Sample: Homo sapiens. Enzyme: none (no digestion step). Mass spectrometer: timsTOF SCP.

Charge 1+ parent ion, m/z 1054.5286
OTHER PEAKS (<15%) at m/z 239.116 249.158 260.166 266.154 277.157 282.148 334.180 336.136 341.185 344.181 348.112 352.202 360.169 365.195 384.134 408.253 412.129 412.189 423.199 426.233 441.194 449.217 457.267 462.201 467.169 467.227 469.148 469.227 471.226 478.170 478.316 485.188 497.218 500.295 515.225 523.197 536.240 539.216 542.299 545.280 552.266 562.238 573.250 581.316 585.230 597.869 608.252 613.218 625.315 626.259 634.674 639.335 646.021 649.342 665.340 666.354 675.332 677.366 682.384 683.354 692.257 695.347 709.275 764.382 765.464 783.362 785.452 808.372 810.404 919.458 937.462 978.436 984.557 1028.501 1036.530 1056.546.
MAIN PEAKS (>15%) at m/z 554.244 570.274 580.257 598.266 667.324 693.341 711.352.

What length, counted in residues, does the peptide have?
9 residues long.

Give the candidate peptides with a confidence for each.
LMDHTIPEV [0.99]

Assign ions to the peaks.
344.181 y3
457.267 y4
810.404 y7
360.169 b3
497.218 b4
598.266 b5
711.352 b6
937.462 b8
677.366 y6-H2O
580.257 b5-H2O
693.341 b6-H2O
919.458 b8-H2O
469.227 a4
570.274 a5
683.354 a6
1036.530 parent-H2O
239.116 int HT
352.202 int HTI
384.134 int MDH
467.227 int DHTI
485.188 int MDHT

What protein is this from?
Syntenin-1 (SDCBP, O00560), residues 290 to 298.

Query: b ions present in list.
b3, b4, b5, b6 and b8.

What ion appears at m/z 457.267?
The peak at m/z 457.267 belongs to y4, i.e. the last 4 residues (IPEV), charge 1+.

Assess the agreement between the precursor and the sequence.
Calculation gives m/z 1054.5238, hence an error of +4.6 ppm.